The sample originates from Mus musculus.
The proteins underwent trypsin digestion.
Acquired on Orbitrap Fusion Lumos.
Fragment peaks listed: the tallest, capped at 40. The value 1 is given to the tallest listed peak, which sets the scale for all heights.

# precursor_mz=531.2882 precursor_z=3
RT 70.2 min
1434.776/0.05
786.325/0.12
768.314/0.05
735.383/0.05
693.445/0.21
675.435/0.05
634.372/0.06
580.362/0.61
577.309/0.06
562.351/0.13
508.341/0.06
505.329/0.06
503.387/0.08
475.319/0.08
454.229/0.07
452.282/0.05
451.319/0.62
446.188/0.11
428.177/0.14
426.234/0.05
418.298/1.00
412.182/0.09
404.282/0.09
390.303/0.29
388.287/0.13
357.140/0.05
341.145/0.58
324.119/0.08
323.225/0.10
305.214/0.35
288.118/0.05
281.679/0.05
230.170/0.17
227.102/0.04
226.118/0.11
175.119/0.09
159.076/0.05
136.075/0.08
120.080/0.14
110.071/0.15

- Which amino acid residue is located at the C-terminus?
  Lysine, i.e. K.

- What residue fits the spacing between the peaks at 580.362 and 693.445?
  The step is 113.083; leucine or isoleucine (L/I) has residue mass 113.084 and matches it.

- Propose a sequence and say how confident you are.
  TGSEAPQDLLEK(tmtpro)
ID confidence: 0.99

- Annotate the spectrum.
  b2 159.076; y2-H2O^2 281.679; int. SEA 288.118; tag ion 305.214; int. PQD 341.145; b4-H2O 357.140; int. APQD 412.182; b5-H2O 428.177; b5 446.188; y1 451.319; int. PQDL 454.229; y2-H2O 562.351; y2 580.362; y3-H2O 675.435; y3 693.445; b8-H2O 768.314; b8 786.325